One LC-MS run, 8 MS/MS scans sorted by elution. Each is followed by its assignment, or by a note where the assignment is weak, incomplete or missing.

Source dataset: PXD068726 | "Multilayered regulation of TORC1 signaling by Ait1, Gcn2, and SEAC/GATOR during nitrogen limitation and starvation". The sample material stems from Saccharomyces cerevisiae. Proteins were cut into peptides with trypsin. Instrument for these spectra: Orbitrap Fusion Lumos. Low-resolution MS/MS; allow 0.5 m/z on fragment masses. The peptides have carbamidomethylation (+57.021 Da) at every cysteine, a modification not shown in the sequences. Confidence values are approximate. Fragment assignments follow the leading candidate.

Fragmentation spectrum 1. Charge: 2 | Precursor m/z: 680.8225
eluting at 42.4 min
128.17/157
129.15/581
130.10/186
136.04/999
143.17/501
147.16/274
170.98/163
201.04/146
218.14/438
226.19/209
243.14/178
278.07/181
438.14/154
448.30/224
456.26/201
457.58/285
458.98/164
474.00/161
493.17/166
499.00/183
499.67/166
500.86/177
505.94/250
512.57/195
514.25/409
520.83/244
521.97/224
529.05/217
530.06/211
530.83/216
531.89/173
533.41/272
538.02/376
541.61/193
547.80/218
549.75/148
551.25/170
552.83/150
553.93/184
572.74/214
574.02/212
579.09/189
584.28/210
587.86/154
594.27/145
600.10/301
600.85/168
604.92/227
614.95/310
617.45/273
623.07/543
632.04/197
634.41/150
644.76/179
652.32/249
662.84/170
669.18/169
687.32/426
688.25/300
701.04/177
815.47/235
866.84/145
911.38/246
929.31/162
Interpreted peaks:
136.04 → immonium Y
129.15 → y1-H2O
143.17 → a2
218.14 → y2
687.32 → y7-H3PO4
514.25 → y9(2+)
147.16 → y1
652.32 → y11(2+)
815.47 → y8-H3PO4
448.30 → b4
632.04 → precursor-H3PO4(2+)
170.98 → b2
Suggested sequence: GLYNKSS[+79.9663]QGQAK
Posterior probability: 55%
Could also be: GLYNKS[+79.9663]SQGQAK (confidence 45%)
Localization is not certain.

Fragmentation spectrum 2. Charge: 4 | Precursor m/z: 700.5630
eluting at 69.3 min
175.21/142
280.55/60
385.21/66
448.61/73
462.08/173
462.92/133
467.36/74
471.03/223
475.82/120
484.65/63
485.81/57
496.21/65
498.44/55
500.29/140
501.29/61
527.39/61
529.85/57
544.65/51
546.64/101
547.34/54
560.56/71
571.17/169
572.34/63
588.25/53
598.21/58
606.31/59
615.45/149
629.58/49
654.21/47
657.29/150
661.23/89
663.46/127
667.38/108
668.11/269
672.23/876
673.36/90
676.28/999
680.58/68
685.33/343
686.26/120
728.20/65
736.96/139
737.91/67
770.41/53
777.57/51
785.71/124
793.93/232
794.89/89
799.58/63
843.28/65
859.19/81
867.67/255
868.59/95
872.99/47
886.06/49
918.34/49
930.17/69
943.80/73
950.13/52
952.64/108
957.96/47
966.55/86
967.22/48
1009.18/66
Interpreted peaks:
676.28 → precursor-H3PO4(4+)
672.23 → y11(2+)
685.33 → b6
668.11 → y16(3+)
867.67 → y14(2+)
793.93 → y13(2+)
571.17 → b5 or b15-H3PO4(3+)
657.29 → a6
615.45 → b11-H3PO4(2+) or y10(2+)
175.21 → y1
500.29 → b4
736.96 → y12(2+) or b13-H3PO4(2+)
663.46 → y11-H2O(2+)
785.71 → b13(2+) or b20(3+)
686.26 → b6 13C
952.64 → y16-H3PO4(2+)
667.38 → b6-H2O
1009.18 → y17-H3PO4(2+)
385.21 → b3
501.29 → b4 13C
Suggested sequence: RIDDANIS[+79.9663]TFNENHTNSTENRDR
Posterior probability: 50%
Could also be: RIDDANIST[+79.9663]FNENHTNSTENRDR (confidence 45%)
Localization is not certain.

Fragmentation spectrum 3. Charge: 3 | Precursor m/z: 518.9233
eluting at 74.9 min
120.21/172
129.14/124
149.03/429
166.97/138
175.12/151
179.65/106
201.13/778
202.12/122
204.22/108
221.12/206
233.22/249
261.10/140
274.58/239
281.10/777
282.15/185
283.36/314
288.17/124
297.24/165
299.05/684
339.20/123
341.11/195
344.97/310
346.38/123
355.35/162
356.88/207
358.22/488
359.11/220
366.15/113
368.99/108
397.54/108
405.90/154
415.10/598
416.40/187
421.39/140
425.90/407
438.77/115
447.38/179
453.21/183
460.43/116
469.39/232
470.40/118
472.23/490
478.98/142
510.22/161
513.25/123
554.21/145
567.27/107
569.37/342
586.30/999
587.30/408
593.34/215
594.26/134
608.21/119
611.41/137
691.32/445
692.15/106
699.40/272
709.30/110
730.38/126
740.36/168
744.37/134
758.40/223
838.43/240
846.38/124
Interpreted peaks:
586.30 → y7
415.10 → y5
472.23 → y6
358.22 → y4
587.30 → y7 13C
699.40 → y8
758.40 → b7-H3PO4
453.21 → b4-H3PO4
120.21 → immonium F
355.35 → b6(2+)
510.22 → b5-H3PO4
261.10 → y3
611.41 → b6-H3PO4
129.14 → a1 or y1-H2O
846.38 → y9
513.25 → precursor-H2O(3+)
339.20 → b3-H3PO4
608.21 → b5
709.30 → b6
204.22 → y2
179.65 → y4(2+)
Suggested sequence: RIS[+79.9663]NGTFINGGPGGK
Posterior probability: 99%

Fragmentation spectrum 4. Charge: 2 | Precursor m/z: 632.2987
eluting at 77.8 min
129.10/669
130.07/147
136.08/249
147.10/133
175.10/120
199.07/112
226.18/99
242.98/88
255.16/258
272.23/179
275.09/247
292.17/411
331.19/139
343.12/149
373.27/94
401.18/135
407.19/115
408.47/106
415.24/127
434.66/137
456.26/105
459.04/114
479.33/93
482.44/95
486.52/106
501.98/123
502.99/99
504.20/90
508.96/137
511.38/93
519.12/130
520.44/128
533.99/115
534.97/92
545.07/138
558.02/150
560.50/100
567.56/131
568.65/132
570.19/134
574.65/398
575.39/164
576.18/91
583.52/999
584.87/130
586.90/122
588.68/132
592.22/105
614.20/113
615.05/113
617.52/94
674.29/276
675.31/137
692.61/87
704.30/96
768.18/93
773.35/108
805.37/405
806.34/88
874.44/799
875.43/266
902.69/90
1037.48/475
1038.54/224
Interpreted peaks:
583.52 → precursor-H3PO4(2+)
874.44 → y8-H3PO4
1037.48 → y9-H3PO4
292.17 → b2
805.37 → y7
674.29 → y6
875.43 → y8-H3PO4 13C
255.16 → y2-NH3
136.08 → immonium Y
275.09 → b2-NH3
1038.54 → y9-H3PO4 13C
272.23 → y2
675.31 → y6 13C
175.10 → y1
459.04 → b3
373.27 → y3
806.34 → y7 13C
Suggested sequence: KYS[+79.9663]MSTLTPR
Posterior probability: 99%

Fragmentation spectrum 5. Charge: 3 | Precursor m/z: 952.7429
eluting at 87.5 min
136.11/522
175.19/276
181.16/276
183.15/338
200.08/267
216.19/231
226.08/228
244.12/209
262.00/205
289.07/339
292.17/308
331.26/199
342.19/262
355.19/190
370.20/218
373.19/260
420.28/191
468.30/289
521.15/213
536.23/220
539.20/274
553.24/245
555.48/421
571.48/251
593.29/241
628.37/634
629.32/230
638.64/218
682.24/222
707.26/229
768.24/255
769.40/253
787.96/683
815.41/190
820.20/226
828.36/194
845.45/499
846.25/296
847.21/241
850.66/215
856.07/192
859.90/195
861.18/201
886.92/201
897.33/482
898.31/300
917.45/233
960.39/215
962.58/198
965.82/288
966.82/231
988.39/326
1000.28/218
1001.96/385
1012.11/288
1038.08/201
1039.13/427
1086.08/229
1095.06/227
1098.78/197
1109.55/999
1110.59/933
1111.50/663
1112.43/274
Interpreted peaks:
1109.55 → y9
136.11 → immonium Y
897.33 → y7
555.48 → y9(2+)
292.17 → b2
898.31 → y7 13C
175.19 → y1
373.19 → y3-NH3
553.24 → y4
962.58 → b8
420.28 → b3
Suggested sequence: YQQAQNQTGTQGNT[+79.9663]FPDESQYQSR
Posterior probability: 45%
Could also be: YQQAQNQTGT[+79.9663]QGNTFPDESQYQSR (confidence 35%); YQQAQNQT[+79.9663]GTQGNTFPDESQYQSR (confidence 20%)
Localization is not certain.

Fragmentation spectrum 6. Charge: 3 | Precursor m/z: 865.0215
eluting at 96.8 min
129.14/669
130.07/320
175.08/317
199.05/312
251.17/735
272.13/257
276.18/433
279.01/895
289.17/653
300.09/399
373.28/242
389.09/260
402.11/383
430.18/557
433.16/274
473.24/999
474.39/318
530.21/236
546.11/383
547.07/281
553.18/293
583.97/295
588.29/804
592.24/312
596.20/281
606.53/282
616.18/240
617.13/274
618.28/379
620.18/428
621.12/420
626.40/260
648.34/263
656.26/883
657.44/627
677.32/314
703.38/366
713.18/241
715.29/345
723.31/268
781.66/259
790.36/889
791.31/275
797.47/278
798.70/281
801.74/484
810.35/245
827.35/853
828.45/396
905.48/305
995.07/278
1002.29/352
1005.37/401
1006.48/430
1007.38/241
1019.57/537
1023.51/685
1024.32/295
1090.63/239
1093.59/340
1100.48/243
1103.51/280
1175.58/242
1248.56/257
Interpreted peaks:
473.24 → y4
790.36 → y7
588.29 → y5
289.17 → y2
1019.57 → y18(2+) or y9
276.18 → b2
1005.37 → b9-H3PO4
402.11 → y3 or b7-H3PO4(2+)
703.38 → y6
474.39 → y4 13C
175.08 → y1
905.48 → y8
791.31 → y7 13C
1248.56 → y11
272.13 → y2-NH3
Suggested sequence: FKLS[+79.9663]DDDSDIENDNDSDDAINR
Posterior probability: 90%
Could also be: FKLSDDDS[+79.9663]DIENDNDSDDAINR (confidence 10%)
Localization is not certain.

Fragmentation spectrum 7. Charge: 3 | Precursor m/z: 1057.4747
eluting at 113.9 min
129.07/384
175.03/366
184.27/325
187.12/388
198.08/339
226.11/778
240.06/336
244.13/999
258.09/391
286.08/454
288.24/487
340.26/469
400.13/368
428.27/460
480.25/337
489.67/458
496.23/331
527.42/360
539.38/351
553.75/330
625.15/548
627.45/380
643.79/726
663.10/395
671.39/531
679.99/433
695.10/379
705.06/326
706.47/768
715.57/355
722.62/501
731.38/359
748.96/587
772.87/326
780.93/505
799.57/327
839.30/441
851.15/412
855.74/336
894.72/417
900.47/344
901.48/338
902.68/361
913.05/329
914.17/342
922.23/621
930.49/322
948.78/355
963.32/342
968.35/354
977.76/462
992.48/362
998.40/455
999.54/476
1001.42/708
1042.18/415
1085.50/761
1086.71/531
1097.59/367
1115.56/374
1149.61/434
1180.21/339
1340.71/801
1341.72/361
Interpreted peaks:
244.13 → y2
1340.71 → y12
226.11 → y2-H2O
1085.50 → b21(2+)
1001.42 → y9
129.07 → y1-H2O
1115.56 → y10
175.03 → b2
1341.72 → y12 13C
900.47 → y8
799.57 → y7
Suggested sequence: SSEVSSQDPDS[+79.9663]GVAGEFAPQNTTAQLENPK
Posterior probability: 50%
Could also be: SSEVSS[+79.9663]QDPDSGVAGEFAPQNTTAQLENPK (confidence 30%); SSEVS[+79.9663]SQDPDSGVAGEFAPQNTTAQLENPK (confidence 5%)
Localization is not certain.

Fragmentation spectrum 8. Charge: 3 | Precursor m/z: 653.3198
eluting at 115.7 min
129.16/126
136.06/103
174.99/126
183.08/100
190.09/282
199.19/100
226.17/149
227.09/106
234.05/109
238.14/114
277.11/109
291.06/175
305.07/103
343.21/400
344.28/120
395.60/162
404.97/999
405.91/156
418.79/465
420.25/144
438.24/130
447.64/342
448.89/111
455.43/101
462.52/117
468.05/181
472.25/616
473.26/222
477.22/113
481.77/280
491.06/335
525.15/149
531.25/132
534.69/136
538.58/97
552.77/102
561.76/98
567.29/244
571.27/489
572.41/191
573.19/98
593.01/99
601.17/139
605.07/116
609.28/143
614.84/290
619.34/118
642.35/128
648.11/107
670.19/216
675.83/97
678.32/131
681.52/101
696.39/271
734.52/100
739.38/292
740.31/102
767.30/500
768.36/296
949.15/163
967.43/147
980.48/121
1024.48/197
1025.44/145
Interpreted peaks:
472.25 → b4
767.30 → y7
571.27 → b5
418.79 → b8-H3PO4(2+)
447.64 → b9-H3PO4(2+)
491.06 → b10-H3PO4(2+)
768.36 → y7 13C
739.38 → b7-H3PO4
696.39 → y6 or b13(2+)
567.29 → y5
473.26 → b4 13C
1024.48 → y10
572.41 → b5 13C
291.06 → y3
967.43 → y9
1025.44 → y10 13C
420.25 → y4
678.32 → y6-H2O
642.35 → a6
129.16 → a1 or y1-H2O
980.48 → b10-H3PO4
234.05 → y2
740.31 → b7-H3PO4 13C
561.76 → y11(2+)
Suggested sequence: RSLDVVS[+79.9663]PGSLAEFEGSK
Posterior probability: 95%
Could also be: RSLDVVSPGS[+79.9663]LAEFEGSK (confidence 5%)
Localization is not certain.